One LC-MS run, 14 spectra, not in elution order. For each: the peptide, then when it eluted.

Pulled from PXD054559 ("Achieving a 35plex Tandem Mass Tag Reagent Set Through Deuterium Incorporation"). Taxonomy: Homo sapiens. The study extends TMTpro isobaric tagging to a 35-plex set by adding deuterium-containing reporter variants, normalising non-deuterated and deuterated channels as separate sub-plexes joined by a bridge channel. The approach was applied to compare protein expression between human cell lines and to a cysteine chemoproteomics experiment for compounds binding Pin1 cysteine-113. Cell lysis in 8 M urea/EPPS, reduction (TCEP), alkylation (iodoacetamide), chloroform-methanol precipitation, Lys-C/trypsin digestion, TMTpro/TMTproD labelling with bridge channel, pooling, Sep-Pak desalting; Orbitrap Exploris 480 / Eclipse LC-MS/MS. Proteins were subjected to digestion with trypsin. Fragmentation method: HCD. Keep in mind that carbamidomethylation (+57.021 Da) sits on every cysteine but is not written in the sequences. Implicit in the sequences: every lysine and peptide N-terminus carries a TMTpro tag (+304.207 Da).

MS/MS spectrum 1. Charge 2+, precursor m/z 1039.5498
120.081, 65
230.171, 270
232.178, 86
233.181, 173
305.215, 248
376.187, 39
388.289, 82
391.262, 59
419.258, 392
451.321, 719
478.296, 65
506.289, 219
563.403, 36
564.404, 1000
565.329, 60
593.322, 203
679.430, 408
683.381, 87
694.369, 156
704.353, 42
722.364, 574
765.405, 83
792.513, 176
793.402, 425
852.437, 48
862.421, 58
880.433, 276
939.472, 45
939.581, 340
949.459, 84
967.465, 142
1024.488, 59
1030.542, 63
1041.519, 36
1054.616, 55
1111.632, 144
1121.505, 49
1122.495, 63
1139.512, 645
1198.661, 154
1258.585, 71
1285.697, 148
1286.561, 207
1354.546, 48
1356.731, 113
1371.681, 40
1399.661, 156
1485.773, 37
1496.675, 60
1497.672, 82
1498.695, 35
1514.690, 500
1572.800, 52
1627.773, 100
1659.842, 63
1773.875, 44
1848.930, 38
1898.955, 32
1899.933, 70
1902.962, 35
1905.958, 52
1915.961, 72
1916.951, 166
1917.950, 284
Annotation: 451.32 y1 +K, 564.40 y2 +L, 679.43 y3 +D, 792.51 y4 +L, 939.58 y5 +F, 1054.62 y6 +D, 1111.63 y7 +G, 1198.66 y8 +S, 1285.70 y9 +S, 1356.73 y10 +A, 1485.77 y11 +E, 1572.80 y12 +S, 1659.84 y13 +S, 419.26 b1 +N, 506.29 b2 +S, 593.32 b3 +S, 722.36 b4 +E, 793.40 b5 +A, 880.43 b6 +S, 967.47 b7 +S, 1024.49 b8 +G, 1139.51 b9 +D, 1399.66 b11 +FL, 1514.69 b12 +D, 1627.77 b13 +L, 704.35 b4-H2O, 862.42 b6-H2O, 949.46 b7-H2O, 1121.51 b9-H2O, 1122.50 b9-NH3, 1496.68 b12-H2O, 1497.67 b12-NH3, 391.26 a1, 478.30 a2, 565.33 a3, 694.37 a4, 765.41 a5, 852.44 a6, 939.47 a7, 1030.54 p-H2O(2+), 376.19 internal DFL, 120.08 Imm-F, 305.22 cleaved tag
Proposed peptide: NSSEASSGDFLDLK (0.99)
Elution time: 60.7 minutes

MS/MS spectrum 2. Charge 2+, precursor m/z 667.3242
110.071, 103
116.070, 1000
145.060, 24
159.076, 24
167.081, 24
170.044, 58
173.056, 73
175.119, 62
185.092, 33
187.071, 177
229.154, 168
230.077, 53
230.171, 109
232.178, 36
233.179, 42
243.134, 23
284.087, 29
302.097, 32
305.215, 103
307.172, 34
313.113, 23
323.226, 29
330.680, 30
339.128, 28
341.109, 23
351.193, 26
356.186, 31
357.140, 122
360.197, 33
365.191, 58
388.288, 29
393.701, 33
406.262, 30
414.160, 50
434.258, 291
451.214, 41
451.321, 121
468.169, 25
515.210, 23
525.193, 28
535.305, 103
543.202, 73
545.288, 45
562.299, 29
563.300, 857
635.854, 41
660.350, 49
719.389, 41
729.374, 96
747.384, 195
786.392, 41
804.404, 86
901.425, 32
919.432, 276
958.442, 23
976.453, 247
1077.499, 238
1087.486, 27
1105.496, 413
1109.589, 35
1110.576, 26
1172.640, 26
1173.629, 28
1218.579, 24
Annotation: 116.07 y1 +P, 229.15 y2 +L, 434.26 b1 +E, 563.30 b2 +E, 660.35 b3 +P, 747.38 b4 +S, 804.40 b5 +G, 919.43 b6 +D, 976.45 b7 +G, 1105.50 b8 +E, 1218.58 b9 +L, 545.29 b2-H2O, 729.37 b4-H2O, 786.39 b5-H2O, 901.43 b6-H2O, 958.44 b7-H2O, 1087.49 b8-H2O, 406.26 a1, 535.31 a2, 719.39 a4, 1077.50 a8, 145.06 internal SG, 159.08 internal GE-CO, 167.08 internal PS-H2O, 173.06 internal GD, 185.09 internal PS, 187.07 internal GE, 230.08 internal GDG, 243.13 internal EL, 284.09 internal DGE-H2O, 302.10 internal DGE, 357.14 internal PSGD, 414.16 internal PSGDG, 543.20 internal PSGDGE, 305.22 cleaved tag
Proposed peptide: EEPSGDGELP (0.99)
Elution time: 30.5 minutes

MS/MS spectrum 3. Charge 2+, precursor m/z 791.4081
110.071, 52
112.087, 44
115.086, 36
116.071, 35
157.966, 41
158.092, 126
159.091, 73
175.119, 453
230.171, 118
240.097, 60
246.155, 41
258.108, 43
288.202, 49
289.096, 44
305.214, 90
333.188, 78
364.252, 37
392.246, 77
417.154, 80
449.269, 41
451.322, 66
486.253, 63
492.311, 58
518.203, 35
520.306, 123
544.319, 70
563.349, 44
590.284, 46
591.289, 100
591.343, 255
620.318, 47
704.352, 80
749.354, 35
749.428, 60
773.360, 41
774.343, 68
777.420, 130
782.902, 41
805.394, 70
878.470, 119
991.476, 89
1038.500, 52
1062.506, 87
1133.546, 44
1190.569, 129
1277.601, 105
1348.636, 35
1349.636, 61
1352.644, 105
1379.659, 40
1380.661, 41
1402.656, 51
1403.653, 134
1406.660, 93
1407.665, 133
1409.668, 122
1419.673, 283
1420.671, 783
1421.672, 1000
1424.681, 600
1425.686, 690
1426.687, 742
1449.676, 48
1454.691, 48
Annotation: 175.12 y1 +R, 288.20 y2 +L, 544.32 y4 +QQ, 704.35 y5 +C, 805.39 y6 +T, 991.48 y7 +W, 1062.51 y8 +A, 1133.55 y9 +A, 1190.57 y10 +G, 392.25 b1 +S, 449.27 b2 +G, 520.31 b3 +A, 591.34 b4 +A, 777.42 b5 +W, 878.47 b6 +T, 1038.50 b7 +C, 158.09 y1-NH3, 1277.60 b9-NH3, 364.25 a1, 492.31 a3, 563.35 a4, 749.43 a5, 782.90 p-NH3(2+), 417.15 internal CQQ, 518.20 internal TCQQ, 112.09 Imm-R-NH3, 159.09 Imm-W, 305.21 cleaved tag
Proposed peptide: SGAAWTCQQLR (0.99)
Elution time: 28.3 minutes

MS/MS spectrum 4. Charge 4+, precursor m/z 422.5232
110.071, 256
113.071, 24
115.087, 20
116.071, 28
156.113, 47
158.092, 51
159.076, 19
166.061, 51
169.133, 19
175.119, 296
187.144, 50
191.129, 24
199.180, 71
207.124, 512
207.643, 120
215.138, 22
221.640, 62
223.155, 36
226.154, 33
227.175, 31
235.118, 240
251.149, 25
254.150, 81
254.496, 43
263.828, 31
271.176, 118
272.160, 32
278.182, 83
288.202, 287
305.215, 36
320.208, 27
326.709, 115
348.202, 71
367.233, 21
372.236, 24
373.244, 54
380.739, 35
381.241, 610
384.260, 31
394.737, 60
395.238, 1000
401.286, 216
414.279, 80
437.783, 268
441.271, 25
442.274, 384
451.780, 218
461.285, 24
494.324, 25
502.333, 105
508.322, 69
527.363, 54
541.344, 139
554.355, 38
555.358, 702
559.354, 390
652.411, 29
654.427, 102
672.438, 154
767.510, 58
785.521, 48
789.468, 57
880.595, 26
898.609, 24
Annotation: 175.12 y1 +R, 288.20 y2 +L, 401.29 y3 +L, 502.33 y4 +T, 559.35 y5 +G, 672.44 y6 +L, 785.52 y7 +L, 898.61 y8 +I, 442.27 b1 +H, 221.64 b1(2+), 555.36 b2 +L, 278.18 b2(2+), 652.41 b3 +P, 326.71 b3(2+), 789.47 b4 +H, 395.24 b4(2+), 263.83 b4(3+), 451.78 b5(2+) +I, 508.32 b6(2+) +L, 158.09 y1-NH3, 271.18 y2-NH3, 384.26 y3-NH3, 541.34 y5-H2O, 654.43 y6-H2O, 767.51 y7-H2O, 880.60 y8-H2O, 414.28 a1, 527.36 a2, 159.08 internal GT, 187.14 internal TL-CO, 199.18 internal IL-CO, 207.12 internal PH-CO, 215.14 internal TL, 223.16 internal HI-CO, 227.18 internal IL, 235.12 internal PH, 251.15 internal HI, 254.15 internal LGT-H2O, 272.16 internal LGT, 348.20 internal LPH, 461.29 internal LPHI, 110.07 Imm-H, 305.22 cleaved tag
Proposed peptide: HLPHILLGTLLR (0.99)
Elution time: 74.6 minutes

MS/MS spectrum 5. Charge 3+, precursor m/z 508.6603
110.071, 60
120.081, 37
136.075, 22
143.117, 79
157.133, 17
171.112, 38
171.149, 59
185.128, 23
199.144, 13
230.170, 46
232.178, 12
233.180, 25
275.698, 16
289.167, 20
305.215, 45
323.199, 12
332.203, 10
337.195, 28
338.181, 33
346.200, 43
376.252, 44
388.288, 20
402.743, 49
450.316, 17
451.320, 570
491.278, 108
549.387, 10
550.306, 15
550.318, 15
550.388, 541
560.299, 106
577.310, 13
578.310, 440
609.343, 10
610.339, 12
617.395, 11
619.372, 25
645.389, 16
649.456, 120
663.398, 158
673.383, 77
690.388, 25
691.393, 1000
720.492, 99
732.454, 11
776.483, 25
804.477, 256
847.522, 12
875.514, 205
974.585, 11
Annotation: 451.32 y1 +K, 550.39 y2 +V, 275.70 y2(2+), 649.46 y3 +V, 720.49 y4 +A, 376.25 b1 +A, 491.28 b2 +D, 578.31 b3 +S, 691.39 b4 +L, 804.48 b5 +L, 875.51 b6 +A, 974.59 b7 +V, 560.30 b3-H2O, 673.38 b4-H2O, 550.32 a3, 663.40 a4, 776.48 a5, 847.52 a6, 143.12 internal AV-CO, 157.13 internal LA-CO, 171.11 internal AV, 171.15 internal VV-CO, 185.13 internal LA, 199.14 internal VV, 305.22 cleaved tag
Proposed peptide: ADSLLAVVK (0.99)
Elution time: 74.5 minutes

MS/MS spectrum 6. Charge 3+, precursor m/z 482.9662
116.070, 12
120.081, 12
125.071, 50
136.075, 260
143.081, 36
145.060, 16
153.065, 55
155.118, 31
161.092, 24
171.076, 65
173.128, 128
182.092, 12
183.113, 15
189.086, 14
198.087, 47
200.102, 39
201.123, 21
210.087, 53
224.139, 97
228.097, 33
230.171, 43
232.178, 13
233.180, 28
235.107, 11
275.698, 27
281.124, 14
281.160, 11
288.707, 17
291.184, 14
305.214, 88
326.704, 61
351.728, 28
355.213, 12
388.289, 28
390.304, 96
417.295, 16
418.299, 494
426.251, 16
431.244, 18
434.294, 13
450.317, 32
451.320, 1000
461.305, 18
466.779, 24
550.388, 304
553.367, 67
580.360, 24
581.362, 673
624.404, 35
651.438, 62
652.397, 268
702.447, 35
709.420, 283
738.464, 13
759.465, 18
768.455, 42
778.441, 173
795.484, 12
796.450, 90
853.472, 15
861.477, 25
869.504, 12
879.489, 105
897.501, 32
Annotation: 451.32 y1 +K, 550.39 y2 +V, 275.70 y2(2+), 651.44 y3 +T, 738.46 y4 +S, 795.48 y5 +G, 418.30 b1 +L, 581.36 b2 +Y, 652.40 b3 +A, 709.42 b4 +G, 796.45 b5 +S, 897.50 b6 +T, 434.29 y1-NH3, 778.44 b5-H2O, 879.49 b6-H2O, 390.30 a1, 553.37 a2, 624.40 a3, 768.46 a5, 869.50 a6, 145.06 internal GS, 161.09 internal ST-CO, 171.08 internal ST-H2O, 173.13 internal TV-CO, 183.11 internal TV-H2O, 189.09 internal ST, 201.12 internal TV, 235.11 internal YA, 136.08 Imm-Y, 305.21 cleaved tag
Proposed peptide: LYAGSTVK (0.99)
Elution time: 37.2 minutes

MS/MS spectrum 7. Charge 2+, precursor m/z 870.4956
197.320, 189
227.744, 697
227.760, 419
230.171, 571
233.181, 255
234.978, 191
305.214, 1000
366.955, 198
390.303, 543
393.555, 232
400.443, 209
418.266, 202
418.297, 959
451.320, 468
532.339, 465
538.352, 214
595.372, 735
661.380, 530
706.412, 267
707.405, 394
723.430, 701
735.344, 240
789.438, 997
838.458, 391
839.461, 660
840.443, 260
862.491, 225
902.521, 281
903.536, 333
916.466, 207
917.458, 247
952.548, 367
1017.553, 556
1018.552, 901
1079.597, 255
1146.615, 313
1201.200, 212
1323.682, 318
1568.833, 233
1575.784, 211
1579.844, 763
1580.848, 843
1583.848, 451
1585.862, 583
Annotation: 451.32 y1 +K, 538.35 y2 +S, 595.37 y3 +G, 723.43 y4 +Q, 838.46 y5 +D, 1079.60 y7 +QI, 418.30 b1 +I, 532.34 b2 +N, 661.38 b3 +E, 789.44 b4 +Q, 902.52 b5 +I, 1017.55 b6 +D, 706.41 y4-NH3, 390.30 a1, 305.21 cleaved tag
Proposed peptide: INEQIDQGSK (0.99)
Elution time: 29.7 minutes

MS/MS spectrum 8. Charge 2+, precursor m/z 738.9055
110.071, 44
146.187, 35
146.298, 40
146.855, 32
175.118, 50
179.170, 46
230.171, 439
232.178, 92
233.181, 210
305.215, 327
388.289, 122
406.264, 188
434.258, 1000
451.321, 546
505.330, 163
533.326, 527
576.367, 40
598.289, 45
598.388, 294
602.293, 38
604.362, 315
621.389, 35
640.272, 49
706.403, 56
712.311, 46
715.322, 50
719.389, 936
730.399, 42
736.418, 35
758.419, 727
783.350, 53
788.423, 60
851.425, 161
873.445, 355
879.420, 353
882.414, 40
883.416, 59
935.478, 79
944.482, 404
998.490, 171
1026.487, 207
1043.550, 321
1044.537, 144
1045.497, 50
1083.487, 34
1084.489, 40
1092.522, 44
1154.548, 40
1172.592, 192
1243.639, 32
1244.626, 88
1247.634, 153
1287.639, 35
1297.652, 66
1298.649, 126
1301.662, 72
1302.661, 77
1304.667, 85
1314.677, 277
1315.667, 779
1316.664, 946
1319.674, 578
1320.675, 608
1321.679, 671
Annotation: 451.32 y1 +K, 598.39 y2 +F, 758.42 y3 +C, 873.45 y4 +D, 944.48 y5 +A, 1043.55 y6 +V, 434.26 b1 +E, 533.33 b2 +V, 604.36 b3 +A, 719.39 b4 +D, 879.42 b5 +C, 1026.49 b6 +F, 406.26 a1, 505.33 a2, 576.37 a3, 851.43 a5, 998.49 a6, 305.22 cleaved tag
Proposed peptide: EVADCFK (0.99)
Elution time: 38.0 minutes

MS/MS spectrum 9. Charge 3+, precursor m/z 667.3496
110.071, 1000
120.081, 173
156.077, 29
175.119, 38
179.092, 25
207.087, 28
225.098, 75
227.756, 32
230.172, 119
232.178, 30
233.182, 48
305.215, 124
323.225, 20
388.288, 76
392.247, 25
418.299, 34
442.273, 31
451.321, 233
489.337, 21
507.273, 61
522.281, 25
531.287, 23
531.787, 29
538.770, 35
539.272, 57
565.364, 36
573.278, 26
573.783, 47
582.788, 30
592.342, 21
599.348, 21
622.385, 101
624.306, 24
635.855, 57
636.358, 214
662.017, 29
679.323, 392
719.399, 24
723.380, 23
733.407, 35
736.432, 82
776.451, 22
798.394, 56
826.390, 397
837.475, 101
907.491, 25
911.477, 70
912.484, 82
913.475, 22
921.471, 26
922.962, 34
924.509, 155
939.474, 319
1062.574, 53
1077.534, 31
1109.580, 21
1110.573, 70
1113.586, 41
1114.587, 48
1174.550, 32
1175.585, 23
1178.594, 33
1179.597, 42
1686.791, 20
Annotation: 451.32 y1 +K, 565.36 y2 +N, 622.39 y3 +G, 736.43 y4 +N, 837.48 y5 +T, 924.51 y6 +S, 531.29 y7(2+) +H, 392.25 b1 +S, 507.27 b2 +D, 679.32 b4 +GD, 826.39 b5 +F, 939.47 b6 +L, 538.77 b7(2+) +H, 719.40 y4-NH3, 522.28 y7-H2O(2+), 921.47 b6-H2O, 573.28 b8-H2O(2+), 798.39 a5, 911.48 a6, 207.09 internal HS-H2O, 225.10 internal HS, 110.07 Imm-H, 120.08 Imm-F, 305.22 cleaved tag, 531.79 y7(2+) M+1
Proposed peptide: SDGDFLHSTNGNK (0.99)
Elution time: 26.8 minutes

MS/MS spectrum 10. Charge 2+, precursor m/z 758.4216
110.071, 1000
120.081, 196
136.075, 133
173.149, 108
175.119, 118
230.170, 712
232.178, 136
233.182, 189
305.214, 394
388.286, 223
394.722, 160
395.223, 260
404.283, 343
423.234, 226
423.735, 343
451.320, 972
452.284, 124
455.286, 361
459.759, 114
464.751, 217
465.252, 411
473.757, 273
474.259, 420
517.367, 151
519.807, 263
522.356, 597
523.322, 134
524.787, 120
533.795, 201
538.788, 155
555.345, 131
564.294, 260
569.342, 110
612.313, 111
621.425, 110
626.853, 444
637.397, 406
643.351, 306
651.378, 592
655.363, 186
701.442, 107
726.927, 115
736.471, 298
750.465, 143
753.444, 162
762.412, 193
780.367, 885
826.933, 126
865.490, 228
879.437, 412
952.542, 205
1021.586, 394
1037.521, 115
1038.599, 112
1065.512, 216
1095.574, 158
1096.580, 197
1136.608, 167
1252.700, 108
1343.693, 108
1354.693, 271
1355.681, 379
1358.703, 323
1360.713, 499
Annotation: 451.32 y1 +K, 637.40 y2 +W, 736.47 y3 +V, 952.54 y5 +TD, 564.29 b3 +GSD, 780.37 b5 +TD, 879.44 b6 +V, 1065.51 b7 +W, 1037.52 a7, 305.21 cleaved tag
Proposed peptide: GSDTDVWK (0.90)
Likely also present: KGDEVDGVDEVAK (3+, m/z 758.43): 522.36 y2, 621.43 y3, 750.47 y4, 865.49 y5, 1021.59 y7, 1038.60 b4, 1136.61 y8, 1252.70 b6
Elution time: 36.0 minutes

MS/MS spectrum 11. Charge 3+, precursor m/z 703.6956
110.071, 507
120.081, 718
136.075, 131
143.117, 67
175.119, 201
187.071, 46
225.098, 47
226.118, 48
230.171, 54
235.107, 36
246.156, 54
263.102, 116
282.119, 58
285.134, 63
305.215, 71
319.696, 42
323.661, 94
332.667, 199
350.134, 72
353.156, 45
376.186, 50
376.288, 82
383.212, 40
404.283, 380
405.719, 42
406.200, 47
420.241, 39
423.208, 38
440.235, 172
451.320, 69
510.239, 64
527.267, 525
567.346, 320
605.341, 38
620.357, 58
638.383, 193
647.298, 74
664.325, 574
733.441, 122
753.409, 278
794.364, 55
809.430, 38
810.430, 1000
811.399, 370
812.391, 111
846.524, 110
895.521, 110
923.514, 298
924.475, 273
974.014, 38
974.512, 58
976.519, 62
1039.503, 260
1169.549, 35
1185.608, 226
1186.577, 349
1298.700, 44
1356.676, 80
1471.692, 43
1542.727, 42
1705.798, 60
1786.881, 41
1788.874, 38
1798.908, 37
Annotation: 175.12 y1 +R, 246.16 y2 +A, 383.21 y3 +H, 440.24 y4 +G, 527.27 y5 +S, 664.33 y6 +H, 332.67 y6(2+), 811.40 y7 +F, 406.20 y7(2+), 924.48 y8 +L, 1039.50 y9 +D, 1186.58 y10 +F, 1356.68 y12 +GI, 1471.69 y13 +D, 1542.73 y14 +A, 1705.80 y15 +Y, 404.28 b1 +V, 567.35 b2 +Y, 638.38 b3 +A, 753.41 b4 +D, 810.43 b5 +G, 923.51 b6 +I, 1185.61 b8 +FD, 1298.70 b9 +L, 423.21 y4-NH3, 510.24 y5-NH3, 647.30 y6-NH3, 323.66 y6-H2O(2+), 794.36 y7-NH3, 1169.55 y10-NH3, 376.29 a1, 895.52 a6, 187.07 internal AD, 225.10 internal HS, 235.11 internal YA, 263.10 internal FD, 282.12 internal HSG, 285.13 internal FH, 350.13 internal YAD, 353.16 internal SGHA, 376.19 internal IFD, 110.07 Imm-H, 120.08 Imm-F, 136.08 Imm-Y, 305.22 cleaved tag
Proposed peptide: VYADGIFDLFHSGHAR (0.90)
Elution time: 82.2 minutes

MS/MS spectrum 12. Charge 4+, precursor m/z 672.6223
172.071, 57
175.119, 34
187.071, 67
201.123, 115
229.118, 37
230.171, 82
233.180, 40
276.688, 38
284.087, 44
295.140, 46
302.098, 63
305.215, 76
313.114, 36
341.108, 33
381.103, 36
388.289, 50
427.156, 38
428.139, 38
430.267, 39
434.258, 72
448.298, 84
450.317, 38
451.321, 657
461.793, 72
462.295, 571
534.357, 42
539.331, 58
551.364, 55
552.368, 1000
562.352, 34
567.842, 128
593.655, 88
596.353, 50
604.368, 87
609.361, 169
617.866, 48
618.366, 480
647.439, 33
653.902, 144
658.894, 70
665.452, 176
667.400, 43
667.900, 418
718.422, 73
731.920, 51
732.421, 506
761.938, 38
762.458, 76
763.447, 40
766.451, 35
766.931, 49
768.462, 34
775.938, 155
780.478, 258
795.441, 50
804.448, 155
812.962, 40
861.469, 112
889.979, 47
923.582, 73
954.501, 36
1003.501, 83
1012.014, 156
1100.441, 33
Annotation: 451.32 y1 +K, 552.37 y2 +T, 276.69 y2(2+), 665.45 y3 +L, 780.48 y4 +D, 434.26 b1 +E, 923.58 b3 +GK, 462.30 b3(2+), 539.33 b5(2+) +PG, 567.84 b6(2+) +G, 618.37 b7(2+) +T, 667.90 b8(2+) +V, 732.42 b9(2+) +E, 775.94 b10(2+) +S, 804.45 b11(2+) +G, 861.47 b12(2+) +N, 889.98 b13(2+) +G, 954.50 b14(2+) +E, 1012.01 b15(2+) +D, 534.36 y2-H2O, 647.44 y3-H2O, 763.45 y4-NH3, 609.36 b7-H2O(2+), 658.89 b8-H2O(2+), 766.93 b10-H2O(2+), 795.44 b11-H2O(2+), 1003.50 b15-NH3(2+), 172.07 internal GN, 187.07 internal GE, 201.12 internal TV, 229.12 internal VE, 284.09 internal GED-H2O, 302.10 internal GED, 305.22 cleaved tag
Proposed peptide: EGKPGGTVESGNGEDLTK (0.99)
Elution time: 30.0 minutes

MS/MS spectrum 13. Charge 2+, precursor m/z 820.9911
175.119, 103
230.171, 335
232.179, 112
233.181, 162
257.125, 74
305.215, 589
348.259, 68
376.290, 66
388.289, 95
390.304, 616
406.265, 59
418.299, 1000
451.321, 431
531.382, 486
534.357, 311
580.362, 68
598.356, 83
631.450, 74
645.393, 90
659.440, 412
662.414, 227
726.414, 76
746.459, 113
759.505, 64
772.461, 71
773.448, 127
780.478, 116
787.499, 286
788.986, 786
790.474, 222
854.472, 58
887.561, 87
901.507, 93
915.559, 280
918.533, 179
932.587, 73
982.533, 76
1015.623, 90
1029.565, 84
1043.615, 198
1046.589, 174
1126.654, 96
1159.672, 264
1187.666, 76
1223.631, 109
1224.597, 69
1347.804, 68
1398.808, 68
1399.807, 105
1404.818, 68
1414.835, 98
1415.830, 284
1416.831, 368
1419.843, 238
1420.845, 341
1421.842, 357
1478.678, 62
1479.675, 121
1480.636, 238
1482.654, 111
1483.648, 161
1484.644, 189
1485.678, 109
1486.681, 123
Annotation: 451.32 y1 +K, 598.36 y2 +M(+15.99), 726.41 y3 +Q, 854.47 y4 +Q, 982.53 y5 +Q, 418.30 b1 +I, 531.38 b2 +L, 659.44 b3 +Q, 787.50 b4 +Q, 915.56 b5 +Q, 1043.62 b6 +Q, 534.36 y2-CH4SO, 662.41 y3-CH4SO, 790.47 y4-CH4SO, 918.53 y5-CH4SO, 1046.59 y6-CH4SO, 1159.67 y7-CH4SO, 1126.65 b7-CH4SO, 390.30 a1, 631.45 a3, 759.51 a4, 887.56 a5, 1015.62 a6, 788.99 p-CH4SO(2+), 305.22 cleaved tag
Proposed peptide: ILQQQQM(+15.99)K (0.90)
Elution time: 29.4 minutes

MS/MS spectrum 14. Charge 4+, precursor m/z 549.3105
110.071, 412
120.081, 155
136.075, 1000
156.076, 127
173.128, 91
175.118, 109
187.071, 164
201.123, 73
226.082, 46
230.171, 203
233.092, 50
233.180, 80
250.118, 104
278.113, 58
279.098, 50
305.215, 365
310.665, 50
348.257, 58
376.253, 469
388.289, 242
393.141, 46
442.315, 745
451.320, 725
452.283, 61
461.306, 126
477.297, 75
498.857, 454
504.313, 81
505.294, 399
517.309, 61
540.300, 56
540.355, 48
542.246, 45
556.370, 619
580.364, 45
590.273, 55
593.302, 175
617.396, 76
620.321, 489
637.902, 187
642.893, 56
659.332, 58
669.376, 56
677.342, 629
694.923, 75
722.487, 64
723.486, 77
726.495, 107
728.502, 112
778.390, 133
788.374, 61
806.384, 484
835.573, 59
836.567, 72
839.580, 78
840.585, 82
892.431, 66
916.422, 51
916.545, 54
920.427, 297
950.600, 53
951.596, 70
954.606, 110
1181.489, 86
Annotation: 451.32 y1 +K, 442.32 y2(2+) +K, 498.86 y3(2+) +I, 556.37 y4(2+) +D, 637.90 y5(2+) +Y, 694.92 y6(2+) +N, 376.25 b1 +A, 505.29 b2 +E, 620.32 b3 +D, 677.34 b4 +G, 806.38 b5 +E, 920.43 b6 +N, 659.33 b4-H2O, 788.37 b5-H2O, 1181.49 b8-NH3, 348.26 a1, 477.30 a2, 778.39 a5, 892.43 a6, 187.07 internal GE, 250.12 internal NY-CO, 278.11 internal NY, 279.10 internal YD, 393.14 internal NYD, 136.08 Imm-Y, 305.22 cleaved tag
Proposed peptide: AEDGENYDIKK (0.99)
Elution time: 31.3 minutes